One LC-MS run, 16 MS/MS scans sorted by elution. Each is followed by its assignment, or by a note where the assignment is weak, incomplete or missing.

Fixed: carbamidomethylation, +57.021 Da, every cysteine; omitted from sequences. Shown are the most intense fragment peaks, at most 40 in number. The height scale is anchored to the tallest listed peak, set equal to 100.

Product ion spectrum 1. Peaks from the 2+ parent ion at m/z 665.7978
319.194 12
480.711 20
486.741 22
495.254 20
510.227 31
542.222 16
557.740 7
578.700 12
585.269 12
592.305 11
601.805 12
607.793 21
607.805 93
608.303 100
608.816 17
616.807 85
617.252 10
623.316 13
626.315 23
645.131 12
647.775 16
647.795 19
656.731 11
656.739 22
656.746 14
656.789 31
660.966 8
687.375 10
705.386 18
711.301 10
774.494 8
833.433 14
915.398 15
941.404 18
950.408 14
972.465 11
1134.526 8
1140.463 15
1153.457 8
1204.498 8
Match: KDSS(+79.97)QLGTDATK - 55%; alternatively KDS(+79.97)SQLGTDATK - 40%
Protein's organism: Homo sapiens
Fragment annotation (first sequence): precursor-H3PO4(2+) = 616.807 | precursor-H2O(2+) = 656.789 | y10-H3PO4(2+) = 495.254 | y7 = 705.386 | b10(2+) = 542.222 | y8 = 833.433 | y3 = 319.194 | y6 = 592.305 | y7-H2O = 687.375

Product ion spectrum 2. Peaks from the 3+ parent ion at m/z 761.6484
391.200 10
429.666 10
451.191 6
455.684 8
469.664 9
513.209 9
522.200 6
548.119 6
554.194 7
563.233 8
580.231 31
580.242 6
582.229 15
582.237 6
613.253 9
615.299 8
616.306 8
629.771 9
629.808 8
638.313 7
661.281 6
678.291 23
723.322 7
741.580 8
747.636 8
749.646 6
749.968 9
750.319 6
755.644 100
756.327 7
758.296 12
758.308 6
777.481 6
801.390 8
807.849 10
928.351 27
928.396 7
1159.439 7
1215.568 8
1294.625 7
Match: ESGHGNSVCPVTSNY(+79.97)HSSQR - 85%
Formula: C88H136N31O37PS
Intensity explained: 54%
Protein's organism: Homo sapiens
Residues the ladder does not order: E1-N6, T12-R20
Fragment annotation: precursor-H2O(3+) = 755.644 | y9(2+) = 580.231 | b9 = 928.351 | y11(2+) = 678.291 | b6 = 582.229 | y13(2+) = 807.849 | y10(2+) = 629.771 | b10(2+) = 513.209 | b9-H2O(2+) = 455.684 | y9 = 1159.439 | b8-H2O = 750.319 | y12(2+) = 758.308

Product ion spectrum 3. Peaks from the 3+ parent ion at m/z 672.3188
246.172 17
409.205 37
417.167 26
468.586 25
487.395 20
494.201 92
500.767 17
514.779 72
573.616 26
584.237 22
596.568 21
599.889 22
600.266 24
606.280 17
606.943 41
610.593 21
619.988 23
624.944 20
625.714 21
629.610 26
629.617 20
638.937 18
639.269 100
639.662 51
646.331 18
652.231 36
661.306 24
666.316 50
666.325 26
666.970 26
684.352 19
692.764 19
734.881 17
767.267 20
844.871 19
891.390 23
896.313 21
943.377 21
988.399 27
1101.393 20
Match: KPTS(+79.97)PVKPIPQNTEY(+79.97)R - 60%; alternatively KPTS(+79.97)PVKPIPQNT(+79.97)EYR - 15%; alternatively KPTSPVKPIPQNT(+79.97)EY(+79.97)R - 5%
Protein's organism: Homo sapiens
Fragment annotation (first sequence): b4 = 494.201 | b9(2+) = 514.779 | precursor-H3PO4(3+) = 639.662 | precursor-H2O(3+) = 666.316 | y15(3+) = 629.617 | b12(2+) = 684.352 | y13(2+) = 844.871 | b13(2+) = 734.881

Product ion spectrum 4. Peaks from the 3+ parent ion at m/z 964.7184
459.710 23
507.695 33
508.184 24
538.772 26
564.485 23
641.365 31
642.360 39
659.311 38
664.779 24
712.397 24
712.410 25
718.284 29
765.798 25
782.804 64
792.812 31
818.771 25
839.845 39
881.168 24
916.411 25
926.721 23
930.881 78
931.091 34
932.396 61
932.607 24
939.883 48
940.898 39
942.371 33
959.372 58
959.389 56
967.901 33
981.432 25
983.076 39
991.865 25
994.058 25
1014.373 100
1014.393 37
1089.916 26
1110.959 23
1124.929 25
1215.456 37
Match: RGPNYTSGY(+79.97)GTNSELSNPSET(+79.97)ESER - 15%; alternatively RGPNYTSGY(+79.97)GTNSELSNPSETES(+79.97)ER - 15%; alternatively RGPNY(+79.97)TSGYGTNSELSNPSET(+79.97)ESER - 10%; alternatively RGPNY(+79.97)TSGYGTNSELSNPSETES(+79.97)ER - 10%
Fragment annotation (first sequence): y8 = 1014.373 | b17-H2O(2+) = 930.881 | b14(2+) = 782.804 | b17(2+) = 939.883 | y10 = 1215.456 | y8(2+) = 507.695 | b13(2+) = 718.284

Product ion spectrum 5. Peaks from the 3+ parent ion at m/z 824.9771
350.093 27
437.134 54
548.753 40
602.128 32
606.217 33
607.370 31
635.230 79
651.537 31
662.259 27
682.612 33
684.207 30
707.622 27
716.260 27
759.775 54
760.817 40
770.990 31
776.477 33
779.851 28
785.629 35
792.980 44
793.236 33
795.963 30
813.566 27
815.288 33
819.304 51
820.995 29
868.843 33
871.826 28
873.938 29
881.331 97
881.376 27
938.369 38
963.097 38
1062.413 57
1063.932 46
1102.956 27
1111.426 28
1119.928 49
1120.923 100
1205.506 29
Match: SM(+15.99)DSYLNQSY(+79.97)GMDNHSGGGGGSR - 35%; alternatively SM(+15.99)DSYLNQSYGMDNHS(+79.97)GGGGGSR - 20%
Fragment annotation (first sequence): y20(2+) = 1062.413 | b4 = 437.134 | y15(2+) = 759.775 | precursor-NH3(3+) = 819.304 | y21(2+) = 1119.928 | y16-NH3(2+) = 815.288 | y22(3+) = 795.963 | y17-H2O(2+) = 871.826 | y21-NH3(2+) = 1111.426 | y14(2+) = 716.260

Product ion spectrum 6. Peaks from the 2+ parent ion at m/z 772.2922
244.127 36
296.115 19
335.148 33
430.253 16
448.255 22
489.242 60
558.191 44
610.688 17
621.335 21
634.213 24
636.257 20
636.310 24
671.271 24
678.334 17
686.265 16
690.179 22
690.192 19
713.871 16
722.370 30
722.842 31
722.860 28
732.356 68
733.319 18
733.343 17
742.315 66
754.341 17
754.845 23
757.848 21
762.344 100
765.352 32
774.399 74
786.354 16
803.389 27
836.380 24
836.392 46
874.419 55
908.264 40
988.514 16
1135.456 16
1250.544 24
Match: DGYY(+79.97)EAEFGQER - 75%; alternatively DGY(+79.97)YEAEFGQER - 10%
Protein's organism: Homo sapiens
Fragment annotation (first sequence): y4 = 489.242 | y7 = 836.392 | b7 = 908.264 | y6 = 765.352 | y5 = 636.310 | b5-H2O = 690.179 | y10(2+) = 686.265

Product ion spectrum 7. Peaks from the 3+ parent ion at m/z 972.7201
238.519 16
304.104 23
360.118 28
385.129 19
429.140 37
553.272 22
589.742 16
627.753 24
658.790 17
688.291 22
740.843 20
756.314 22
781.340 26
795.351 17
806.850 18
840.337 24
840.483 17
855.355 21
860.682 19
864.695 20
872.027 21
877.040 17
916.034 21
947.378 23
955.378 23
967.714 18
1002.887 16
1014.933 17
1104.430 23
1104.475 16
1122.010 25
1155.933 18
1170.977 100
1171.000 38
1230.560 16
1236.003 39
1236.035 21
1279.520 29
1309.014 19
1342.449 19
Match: (+42.01)-MEGSEPVAAHQGEEASCSSWGTGS(+79.97)TNK - 20%; alternatively (+42.01)-MEGSEPVAAHQGEEASCSS(+79.97)WGTGSTNK - 15%; alternatively (+42.01)-MEGSEPVAAHQGEEASCSSWGTGST(+79.97)NK - 10%; alternatively (+42.01)-MEGSEPVAAHQGEEASCSSWGT(+79.97)GSTNK - 10%
Fragment annotation (first sequence): y22(2+) = 1170.977 | b4-H2O = 429.140 | b25-H3PO4(2+) = 1279.520 | b3 = 360.118 | y22-H3PO4(2+) = 1122.010 | y10 = 1104.430 | y25(3+) = 872.027

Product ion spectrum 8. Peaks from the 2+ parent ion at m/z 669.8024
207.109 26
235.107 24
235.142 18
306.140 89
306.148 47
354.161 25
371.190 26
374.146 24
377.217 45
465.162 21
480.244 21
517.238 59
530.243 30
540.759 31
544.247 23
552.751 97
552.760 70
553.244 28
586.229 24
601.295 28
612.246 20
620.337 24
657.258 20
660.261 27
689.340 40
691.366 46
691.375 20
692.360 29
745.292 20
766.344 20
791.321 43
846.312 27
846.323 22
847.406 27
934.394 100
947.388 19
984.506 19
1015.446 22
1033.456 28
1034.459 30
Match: SFAVY(+79.97)AATATEK - 90%
Formula: C57H88N13O22P
Intensity explained: 37%
Protein's organism: Homo sapiens
Residues the ladder does not order: S1-F2, A7-K12
Fragment annotation: y8 = 934.394 | y10(2+) = 552.751 | y9(2+) = 517.238 | b3 = 306.148 | y7 = 691.366 | y9 iso1 = 1034.459 | y9 = 1033.456 | y6 = 620.337 | b2 = 235.107 | y10-NH3(2+) = 544.247 | y9-H2O = 1015.446

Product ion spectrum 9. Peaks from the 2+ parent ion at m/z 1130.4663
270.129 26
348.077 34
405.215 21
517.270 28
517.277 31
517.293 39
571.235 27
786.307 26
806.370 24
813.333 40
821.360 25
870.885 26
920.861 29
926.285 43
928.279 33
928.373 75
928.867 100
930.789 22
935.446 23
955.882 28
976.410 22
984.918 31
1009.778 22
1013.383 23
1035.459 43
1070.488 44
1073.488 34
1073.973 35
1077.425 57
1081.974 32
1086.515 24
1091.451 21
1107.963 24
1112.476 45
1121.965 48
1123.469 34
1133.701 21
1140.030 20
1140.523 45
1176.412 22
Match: QYLPGNEQGVACSGS(+79.97)DPSWK - 35%; alternatively QYLPGNEQGVACS(+79.97)GSDPSWK - 25%
Fragment annotation (first sequence): y17(2+) iso1 = 928.867 | y17(2+) = 928.373 | precursor-NH3(2+) = 1121.965 | b11-NH3 = 1140.523 | y4 = 517.277 | y18(2+) = 984.918 | b10 = 1086.515 | y18-NH3(2+) = 976.410 | b3 = 405.215

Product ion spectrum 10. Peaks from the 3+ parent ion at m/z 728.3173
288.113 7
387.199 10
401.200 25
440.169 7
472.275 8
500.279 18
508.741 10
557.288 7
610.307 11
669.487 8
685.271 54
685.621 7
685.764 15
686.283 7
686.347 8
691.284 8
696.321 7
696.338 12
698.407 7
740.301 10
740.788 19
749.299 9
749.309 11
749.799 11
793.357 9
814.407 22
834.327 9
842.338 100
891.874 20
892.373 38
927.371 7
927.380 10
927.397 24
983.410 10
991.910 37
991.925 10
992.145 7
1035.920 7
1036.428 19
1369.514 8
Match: LSEAVWQPEEHY(+79.97)SSSPEK - 80%; alternatively LSEAVWQPEEHYSSS(+79.97)PEK - 5%
Protein's organism: Homo sapiens
Fragment annotation (first sequence): y13(2+) = 842.338 | y11(2+) = 685.271 | y14(2+) iso1 = 892.373 | y16(2+) = 991.910 | b4 = 401.200 | y15(2+) = 927.397 | b7 = 814.407 | y14(2+) = 891.874 | y12-NH3(2+) = 740.788 | b5 = 500.279 | y12(2+) iso1 = 749.799 | y16-NH3(2+) = 983.410 | y12-H2O(2+) = 740.301 | y12(2+) = 749.299 | b6 = 686.347 | a5 = 472.275 | y11 = 1369.514

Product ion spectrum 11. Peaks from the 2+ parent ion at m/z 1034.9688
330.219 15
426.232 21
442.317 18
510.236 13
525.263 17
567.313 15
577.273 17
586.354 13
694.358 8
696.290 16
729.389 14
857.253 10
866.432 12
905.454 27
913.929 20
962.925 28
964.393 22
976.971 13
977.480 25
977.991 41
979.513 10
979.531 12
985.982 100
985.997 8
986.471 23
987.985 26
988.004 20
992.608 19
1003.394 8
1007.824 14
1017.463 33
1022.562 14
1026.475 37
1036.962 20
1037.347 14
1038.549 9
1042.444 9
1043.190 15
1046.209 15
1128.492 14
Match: GSVILDSGHLSTASS(+79.97)SDDLK - 25%; alternatively GSVILDSGHLSTAS(+79.97)SSDDLK - 20%; alternatively GSVILDSGHLST(+79.97)ASSSDDLK - 20%; alternatively GSVILDSGHLSTASSS(+79.97)DDLK - 15%
Fragment annotation (first sequence): precursor-H3PO4(2+) = 985.982 | precursor-NH3(2+) = 1026.475 | y5 = 577.273 | b6-H2O = 567.313 | b8 = 729.389 | b9 = 866.432 | b10 = 979.513 | y9 = 1003.394

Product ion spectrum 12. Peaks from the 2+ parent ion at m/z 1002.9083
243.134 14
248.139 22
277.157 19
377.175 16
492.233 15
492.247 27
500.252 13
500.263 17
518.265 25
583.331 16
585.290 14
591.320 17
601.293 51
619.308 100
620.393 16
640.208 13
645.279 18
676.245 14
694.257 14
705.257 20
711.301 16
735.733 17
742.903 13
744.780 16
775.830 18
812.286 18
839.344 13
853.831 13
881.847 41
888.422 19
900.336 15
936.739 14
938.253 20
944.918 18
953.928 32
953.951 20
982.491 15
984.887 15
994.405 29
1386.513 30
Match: ELFQTPGPS(+79.97)EESMTDEK - 75%; alternatively ELFQTPGPSEES(+79.97)MTDEK - 10%
Protein's organism: Homo sapiens
Fragment annotation (first sequence): b5 = 619.308 | b5-H2O = 601.293 | y15(2+) = 881.847 | precursor-H3PO4(2+) = 953.928 | y12 = 1386.513 | precursor-NH3(2+) = 994.405 | b4 = 518.265 | y4 = 492.233 | b2 = 243.134 | b4-H2O = 500.252 | y7 = 839.344

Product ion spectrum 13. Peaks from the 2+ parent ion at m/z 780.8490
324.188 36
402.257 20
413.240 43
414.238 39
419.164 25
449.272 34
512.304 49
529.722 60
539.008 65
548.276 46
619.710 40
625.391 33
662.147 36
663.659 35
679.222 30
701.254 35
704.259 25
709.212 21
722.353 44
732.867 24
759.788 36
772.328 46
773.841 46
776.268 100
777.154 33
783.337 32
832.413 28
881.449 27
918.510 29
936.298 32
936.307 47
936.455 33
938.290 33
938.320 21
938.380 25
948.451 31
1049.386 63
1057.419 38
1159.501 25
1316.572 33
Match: ELVAVICPY(+79.97)CEK - 90%
Formula: C65H106N15O23PS2
Intensity explained: 30%
Protein's organism: Homo sapiens
Residues the ladder does not order: E1-A4, Y9-K12
Fragment annotation: y5 = 776.268 | y7 = 1049.386 | b5 = 512.304 | precursor-NH3(2+) = 772.328 | b4 = 413.240 | b3-H2O = 324.188 | b6 = 625.391 | y6 = 936.298 | y4 = 679.222 | y3-NH3 = 419.164

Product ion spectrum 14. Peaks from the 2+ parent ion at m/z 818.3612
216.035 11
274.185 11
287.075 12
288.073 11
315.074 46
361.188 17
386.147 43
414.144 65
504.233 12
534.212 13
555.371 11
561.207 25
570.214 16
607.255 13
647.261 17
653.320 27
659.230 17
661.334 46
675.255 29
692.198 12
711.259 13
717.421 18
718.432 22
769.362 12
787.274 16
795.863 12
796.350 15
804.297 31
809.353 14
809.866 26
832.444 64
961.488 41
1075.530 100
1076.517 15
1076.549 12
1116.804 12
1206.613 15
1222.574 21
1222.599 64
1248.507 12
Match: Y(+79.97)AVFNEDGSLAELK - 90%
Formula: C70H107N16O27P
Intensity explained: 67%
Protein's organism: Homo sapiens
Residues the ladder does not order: Y1-A2, G8-K14
Fragment annotation: y10 = 1075.530 | b3 = 414.144 | y8 = 832.444 | y11 = 1222.599 | b2 = 315.074 | y12(2+) = 661.334 | a3 = 386.147 | y9 = 961.488 | b6 = 804.297 | b5 = 675.255 | precursor-NH3(2+) = 809.866 | b4 = 561.207 | y7 = 717.421 | a5 = 647.261 | int VFN = 361.188 | b6-NH3 = 787.274 | a2 = 287.075

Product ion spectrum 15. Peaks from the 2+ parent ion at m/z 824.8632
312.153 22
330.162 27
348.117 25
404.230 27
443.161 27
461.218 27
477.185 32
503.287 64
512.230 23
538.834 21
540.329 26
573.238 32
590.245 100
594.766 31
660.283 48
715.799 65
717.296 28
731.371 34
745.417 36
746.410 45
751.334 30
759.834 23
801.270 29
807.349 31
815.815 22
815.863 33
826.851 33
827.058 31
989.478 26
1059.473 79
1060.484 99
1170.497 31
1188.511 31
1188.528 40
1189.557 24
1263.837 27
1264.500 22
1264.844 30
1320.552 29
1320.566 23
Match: LSEMEAY(+79.97)LENIEK - 90%
Formula: C68H110N15O28PS
Intensity explained: 47%
Protein's organism: Homo sapiens
Residues the ladder does not order: L1-E3, A6-Y7, L8-E9, N10-K13
Fragment annotation: b5 = 590.245 | y8 iso1 = 1060.484 | y8 = 1059.473 | y11-H2O(2+) = 715.799 | y4 = 503.287 | y10(2+) = 660.283 | y6 = 745.417 | precursor-H2O(2+) = 815.863 | y9(2+) = 594.766 | y9-H2O = 1170.497 | y9 = 1188.511 | b3 = 330.162 | b3-H2O = 312.153

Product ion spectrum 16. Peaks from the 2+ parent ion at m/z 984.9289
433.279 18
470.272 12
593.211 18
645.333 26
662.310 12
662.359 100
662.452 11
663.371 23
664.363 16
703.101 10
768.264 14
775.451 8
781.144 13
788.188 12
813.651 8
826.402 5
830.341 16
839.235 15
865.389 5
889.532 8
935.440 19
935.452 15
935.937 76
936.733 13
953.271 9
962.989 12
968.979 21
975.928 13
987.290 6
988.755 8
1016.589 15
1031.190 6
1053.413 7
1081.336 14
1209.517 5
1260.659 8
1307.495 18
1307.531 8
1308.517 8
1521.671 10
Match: SGMS(+79.97)HEEDQLIPNLYR - 55%; alternatively S(+79.97)GMSHEEDQLIPNLYR - 35%
Protein's organism: Homo sapiens
Fragment annotation (first sequence): y5 = 662.359 | precursor-H3PO4(2+) = 935.937 | y5-NH3 = 645.333 | b11 = 1307.495 | y8 = 1016.589 | b9 = 1081.336 | precursor-H2O(2+) = 975.928 | b8 = 953.271 | y10 = 1260.659 | y6 = 775.451 | b11-H3PO4 = 1209.517

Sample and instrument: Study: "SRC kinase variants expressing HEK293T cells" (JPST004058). The sample was obtained from Homo sapiens. Experimental condition: strain: HEK293T; material: cell lysate; extract: TiO2 phosphopeptide enrichment. Proteins were digested with trypsin.